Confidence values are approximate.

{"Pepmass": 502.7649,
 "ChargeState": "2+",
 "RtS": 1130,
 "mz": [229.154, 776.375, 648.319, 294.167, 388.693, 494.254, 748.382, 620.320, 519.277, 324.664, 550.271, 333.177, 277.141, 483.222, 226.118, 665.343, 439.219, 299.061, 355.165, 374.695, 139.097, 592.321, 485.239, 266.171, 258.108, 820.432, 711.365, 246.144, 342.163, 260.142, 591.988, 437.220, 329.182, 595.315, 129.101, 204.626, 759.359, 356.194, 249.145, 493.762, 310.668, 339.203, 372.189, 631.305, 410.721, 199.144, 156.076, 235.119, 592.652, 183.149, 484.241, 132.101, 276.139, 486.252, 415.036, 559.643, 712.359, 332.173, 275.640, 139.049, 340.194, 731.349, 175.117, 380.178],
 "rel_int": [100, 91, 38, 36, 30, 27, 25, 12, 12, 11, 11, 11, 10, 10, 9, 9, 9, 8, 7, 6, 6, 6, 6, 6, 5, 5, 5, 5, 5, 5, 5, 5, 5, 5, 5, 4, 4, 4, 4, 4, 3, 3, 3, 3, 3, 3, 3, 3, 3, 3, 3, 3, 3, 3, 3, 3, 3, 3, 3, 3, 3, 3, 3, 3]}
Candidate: RHPQEQPL
How sure: 99%
Modified residues: none
Calculated monoisotopic mass: 1003.5199 Da
Precursor error: -4.7 ppm
Matched intensity: 71%
Bonds covered: 5 of 7
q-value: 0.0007
From protein: Proline-rich protein 4 (PRR4, Q16378)
Precursor neutral mass: 1003.515 Da
Peak labels: 229.15 [y2], 776.38 [b6], 648.32 [b5], 294.17 [b2], 388.69 [b6^2], 494.25 [prec-17^2], 748.38 [a6], 620.32 [a5], 519.28 [b4], 324.66 [b5^2], 277.14 [b2-17], 483.22 [internal PQEQ], 226.12 [internal PQ], 266.17 [a2], 258.11 [internal QE], 711.37 [y6], 260.14 [b4^2], 437.22 [b7^2], 493.76 [prec-18^2], 339.20 [y3-18], 235.12 [internal HP], 132.10 [y1], 486.25 [y4], 380.18 [b6-17^2]

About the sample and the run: Material from Homo sapiens was analysed. Sample conditions: material: tear fluid; extract: endogenous peptides (10 kDa filtrate). Data were acquired on peptides that had not been treated with a protease. Fragmentation: HCD; instrument: Orbitrap Eclipse.